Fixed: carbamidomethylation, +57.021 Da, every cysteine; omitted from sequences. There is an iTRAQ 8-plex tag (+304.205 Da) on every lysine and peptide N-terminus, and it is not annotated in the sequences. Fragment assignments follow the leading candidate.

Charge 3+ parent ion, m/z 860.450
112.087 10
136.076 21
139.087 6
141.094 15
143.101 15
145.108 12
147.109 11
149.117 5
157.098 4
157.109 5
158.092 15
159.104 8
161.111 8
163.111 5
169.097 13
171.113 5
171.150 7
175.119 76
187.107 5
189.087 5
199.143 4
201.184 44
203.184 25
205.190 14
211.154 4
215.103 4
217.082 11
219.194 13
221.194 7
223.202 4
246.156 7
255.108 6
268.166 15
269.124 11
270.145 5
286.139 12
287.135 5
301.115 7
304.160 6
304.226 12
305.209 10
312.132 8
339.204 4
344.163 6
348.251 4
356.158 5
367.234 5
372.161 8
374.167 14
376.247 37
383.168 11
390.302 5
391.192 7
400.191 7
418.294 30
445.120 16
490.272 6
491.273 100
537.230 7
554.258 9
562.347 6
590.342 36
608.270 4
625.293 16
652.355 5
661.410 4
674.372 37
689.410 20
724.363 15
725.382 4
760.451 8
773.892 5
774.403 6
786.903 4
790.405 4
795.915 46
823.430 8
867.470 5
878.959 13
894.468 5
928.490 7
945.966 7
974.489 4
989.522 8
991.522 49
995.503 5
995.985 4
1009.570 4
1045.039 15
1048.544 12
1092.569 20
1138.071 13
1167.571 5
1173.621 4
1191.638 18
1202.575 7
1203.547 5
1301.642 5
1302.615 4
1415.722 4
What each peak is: 175.119 y1 +R; 304.160 y2 +E; 391.192 y3 +S; 554.258 y4 +Y; 625.293 y5 +A; 724.363 y6 +V; 823.430 y7 +V; 894.468 y8 +A; 991.522 y9 +P; 1092.569 y10 +T; 1191.638 y11 +V; 674.372 y12++ +R; 795.915 y15++ +AGD; 945.966 y18++ +AND; 995.503 y19++ +V; 1045.039 y20++ +V; 376.247 b1 +A; 491.273 b2 +D; 590.342 b3 +V; 689.410 b4 +V; 760.451 b5 +A; 989.522 b7 +ND; 878.959 b15++; 928.490 b16++ +V; 157.109 y1-H2O; 158.092 y1-NH3; 287.135 y2-NH3; 374.167 y3-NH3; 537.230 y4-NH3; 608.270 y5-NH3; 974.489 y9-NH3; 1173.621 y11-H2O; 786.903 y15-H2O++; 348.251 a1; 562.347 a3; 661.410 a4; 169.097 internal PA; 171.113 internal VA; 171.150 internal VV-CO; 187.107 internal DV-CO; 189.087 internal SE-CO; 199.143 internal VV; 215.103 internal DV; 217.082 internal SE; 268.166 internal PAV; 270.145 internal TPA; 301.115 internal AND; 367.234 internal PAVV; 400.191 internal AGDR; 112.087 immonium R-NH3; 136.076 immonium Y; 305.209 intact tag
Candidate: ADVVANDAGDRVTPAVVAYSER
Estimated probability: 99%
PTMs: only the fixed ones | Elemental formula: C103[13C]7H179N32[15N]O38 | Calculated monoisotopic mass: 2578.3294 Da | Matched intensity: 64% | Cleavages seen: 18 of 21 | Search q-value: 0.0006 | Protein match: Heat shock 70 kDa protein 14 (Hspa14, Q6AYB4) | Neutral mass: 2578.328 Da

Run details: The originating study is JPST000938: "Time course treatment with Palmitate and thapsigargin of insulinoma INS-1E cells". Derived from Rattus rattus. Recorded for this sample: material: INS-1E insulinoma cells; strain: INS-1E. Cleaved with trypsin. Precursors were fragmented using HCD; instrument: LTQ Orbitrap Velos.